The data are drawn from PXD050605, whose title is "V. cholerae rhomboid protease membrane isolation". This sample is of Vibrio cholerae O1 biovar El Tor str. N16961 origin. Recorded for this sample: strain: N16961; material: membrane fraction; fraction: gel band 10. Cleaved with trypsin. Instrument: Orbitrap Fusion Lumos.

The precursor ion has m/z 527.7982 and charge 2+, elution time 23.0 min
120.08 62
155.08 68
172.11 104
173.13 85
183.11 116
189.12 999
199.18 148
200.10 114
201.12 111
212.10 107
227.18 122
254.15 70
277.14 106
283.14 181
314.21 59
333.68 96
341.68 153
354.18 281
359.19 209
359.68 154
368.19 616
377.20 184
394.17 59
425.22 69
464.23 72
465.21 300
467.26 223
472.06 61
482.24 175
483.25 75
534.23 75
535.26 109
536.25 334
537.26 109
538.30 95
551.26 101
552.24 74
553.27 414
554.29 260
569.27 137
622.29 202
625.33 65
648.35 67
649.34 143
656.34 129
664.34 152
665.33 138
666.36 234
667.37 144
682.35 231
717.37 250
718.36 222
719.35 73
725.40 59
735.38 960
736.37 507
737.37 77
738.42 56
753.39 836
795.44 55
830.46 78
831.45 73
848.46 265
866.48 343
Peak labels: y2 +LG (189.12); b2 +QA (200.10); b5 +PNA (482.24); b6 +A (553.27); b7 +L (666.36); b8 +S (753.39); b9 +L (866.48); b4-NH3 (394.17); b5-H2O (464.23); b5-NH3 (465.21); b6-H2O (535.26); b6-NH3 (536.25); b7-H2O (648.35); b8-H2O (735.38); b9-H2O (848.46); a2 (172.11); a8 (725.40); int. LS-CO (173.13); int. LS-H2O (183.11); int. LL-CO (199.18); int. LS (201.12); int. PN (212.10); int. LL (227.18); int. APN (283.14); int. LSL (314.21); int. APNA (354.18); int. PNAAL (467.26); int. PNAALS (554.29)
Top hit: QAPNAALSLLG
Confidence: confident
Alternative assignments: n/a
Mods: none | Molecular formula: C46H79N13O15 | Precursor mass error: -0.0 ppm | Intensity explained: 58% | Bonds covered: 6 of 10 | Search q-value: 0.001 | Organism: Vibrio cholerae | Order not shown by the fragments: Q1-A2, P3-A5, L10-G11